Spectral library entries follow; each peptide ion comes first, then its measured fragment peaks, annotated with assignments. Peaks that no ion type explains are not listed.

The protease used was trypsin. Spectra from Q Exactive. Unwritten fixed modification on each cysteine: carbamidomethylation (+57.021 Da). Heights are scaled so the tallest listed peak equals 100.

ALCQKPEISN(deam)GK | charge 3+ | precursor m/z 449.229
129.1022 44 y1-18
130.0859 8 y1-17
133.0429 34 C(cam) immonium
147.1128 17 y1
157.1336 100 a2
185.1282 13 b2
186.1234 8 y2-18
187.1080 3 y2-17
199.1076 3 internal PE-28
204.1343 45 y2
227.1027 14 internal PE
274.1200 4 internal LC
289.0964 30 internal CQ
301.1509 4 y3-18
319.1604 16 y3
340.1866 9 internal PEI
345.1581 4 b3
388.1831 8 y4-18
406.1933 23 y4
437.2380 4 y8^2+
468.2815 4 internal KPEI
492.2623 3 y9-18^2+
519.2773 12 y5
542.2442 8 internal PEISN(deam)
572.2763 3 y10-18^2+
572.7730 9 y10-17^2+
581.2824 25 y10^2+
648.3223 4 y6
727.3621 11 y7-18
745.3721 63 y7
855.4573 4 y8-18
873.4671 12 y8
Probability correct: 99%